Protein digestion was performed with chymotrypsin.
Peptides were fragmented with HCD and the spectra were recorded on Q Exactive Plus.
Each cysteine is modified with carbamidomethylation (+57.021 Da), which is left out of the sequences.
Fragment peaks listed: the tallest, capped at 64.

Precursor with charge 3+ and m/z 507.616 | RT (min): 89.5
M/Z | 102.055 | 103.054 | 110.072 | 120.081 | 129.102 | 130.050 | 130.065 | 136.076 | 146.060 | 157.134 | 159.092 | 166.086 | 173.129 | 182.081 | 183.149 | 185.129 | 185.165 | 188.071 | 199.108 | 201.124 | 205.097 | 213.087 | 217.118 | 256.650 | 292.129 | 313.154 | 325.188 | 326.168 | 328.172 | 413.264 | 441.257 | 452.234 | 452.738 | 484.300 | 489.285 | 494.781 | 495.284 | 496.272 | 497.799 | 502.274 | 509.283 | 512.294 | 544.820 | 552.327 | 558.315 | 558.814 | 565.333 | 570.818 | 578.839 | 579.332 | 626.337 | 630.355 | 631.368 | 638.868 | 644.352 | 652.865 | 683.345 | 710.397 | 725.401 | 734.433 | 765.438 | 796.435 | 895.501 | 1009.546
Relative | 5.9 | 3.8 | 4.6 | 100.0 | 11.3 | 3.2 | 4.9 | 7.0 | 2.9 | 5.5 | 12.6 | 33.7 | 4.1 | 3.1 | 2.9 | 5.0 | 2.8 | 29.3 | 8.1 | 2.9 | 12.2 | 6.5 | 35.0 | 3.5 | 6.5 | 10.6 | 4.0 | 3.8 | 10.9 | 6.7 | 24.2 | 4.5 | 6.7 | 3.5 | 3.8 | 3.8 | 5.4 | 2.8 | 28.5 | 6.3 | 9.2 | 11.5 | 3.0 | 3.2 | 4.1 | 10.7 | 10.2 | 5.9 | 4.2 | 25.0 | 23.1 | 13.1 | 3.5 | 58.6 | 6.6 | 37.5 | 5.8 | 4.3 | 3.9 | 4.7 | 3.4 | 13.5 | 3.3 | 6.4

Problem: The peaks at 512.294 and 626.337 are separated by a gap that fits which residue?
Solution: It works out to 114.043, which fits asparagine (N) (residue mass 114.043).

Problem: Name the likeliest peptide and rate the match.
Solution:
  RGNLANVIRYFPT - 0.99

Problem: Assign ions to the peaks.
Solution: [(217.118, "y2 +PT"), (683.345, "y5 +RYF"), (796.435, "y6 +I"), (895.501, "y7 +V"), (1009.546, "y8 +N"), (328.172, "b3 +RGN"), (441.257, "b4 +L"), (512.294, "b5 +A"), (256.650, "b5²⁺"), (626.337, "b6 +N"), (725.401, "b7 +V"), (497.799, "b9²⁺ +IR"), (579.332, "b10²⁺ +Y"), (652.865, "b11²⁺ +F"), (102.055, "y1-H2O"), (199.108, "y2-H2O"), (496.272, "y8-H2O²⁺"), (489.285, "b9-NH3²⁺"), (570.818, "b10-NH3²⁺"), (644.352, "b11-NH3²⁺"), (413.264, "a4"), (484.300, "a5"), (157.134, "int LA-CO"), (185.129, "int LA"), (120.081, "immonium F"), (136.076, "immonium Y")]

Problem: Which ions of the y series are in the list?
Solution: y2, y5, y6, y7 and y8.